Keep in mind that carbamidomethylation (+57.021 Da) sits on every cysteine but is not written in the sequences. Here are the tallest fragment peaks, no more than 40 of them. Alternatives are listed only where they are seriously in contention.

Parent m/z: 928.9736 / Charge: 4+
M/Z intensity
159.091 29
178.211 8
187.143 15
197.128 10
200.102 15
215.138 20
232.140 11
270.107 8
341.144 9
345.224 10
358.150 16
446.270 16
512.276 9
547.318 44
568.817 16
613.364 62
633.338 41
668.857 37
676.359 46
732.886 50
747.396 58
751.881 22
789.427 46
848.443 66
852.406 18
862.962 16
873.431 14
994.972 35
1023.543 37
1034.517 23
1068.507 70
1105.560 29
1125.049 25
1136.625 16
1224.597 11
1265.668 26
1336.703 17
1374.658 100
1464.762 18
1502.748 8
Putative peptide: LTELRPPTDLEAQLFENGWKPGDAWTAETTLGR
How sure: 99%
Runners-up: none close
Modifications: none; Chemical formula: C166H254N44O53; Calculated mass: 3711.8533 Da; Matched intensity: 98%; Backbone bonds with an ion: 21 of 32; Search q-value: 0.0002; From protein: DNA-directed RNA polymerase subunit beta' (rpoC, A0QS66); Residues: 637-669; Order not shown by the fragments: L1-T2, E3-R5, P6-D9, E16-N17, G18-W19, P21-D23, G32-R33
Assignments: {"159.091": "Imm-W", "187.143": "a(2)", "197.128": "b(2)-H2O", "200.102": "AQ internal", "215.138": "b(2)", "232.140": "y(2)", "270.107": "PGD internal", "341.144": "PGDA internal", "345.224": "y(3)", "358.150": "NGW internal", "446.270": "y(4)", "512.276": "b(9)++", "547.318": "y(5)", "568.817": "b(10)++", "613.364": "b(5)", "633.338": "b(11)++", "668.857": "b(12)++", "676.359": "y(6)", "732.886": "b(13)++", "747.396": "y(7)", "751.881": "y(14)++", "789.427": "b(14)++", "848.443": "y(8)", "862.962": "b(15)++", "873.431": "y(16)++", "994.972": "y(18)++", "1023.543": "b(9)", "1034.517": "y(9)", "1068.507": "y(19)++", "1105.560": "y(10)", "1125.049": "y(20)++", "1136.625": "b(10)", "1224.597": "y(22)++", "1265.668": "b(11)", "1336.703": "b(12)", "1374.658": "y(13)", "1464.762": "b(13)", "1502.748": "y(14)"}

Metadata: The sample under study is from Mycolicibacterium smegmatis. Conditions of this sample: material: cells; genotype: CarD-FLAG; treatment: anhydrotetracycline induction; dose: 1 ng/mL anhydrotetracycline; time: exponential phase (6 h); medium: Middlebrook 7H9 with 0.2% glycerol and 0.05% Tween 80; extract: anti-FLAG immunoprecipitation eluate. Protease for the digest: trypsin. Fragment spectra were generated by HCD and measured on Orbitrap Fusion Lumos.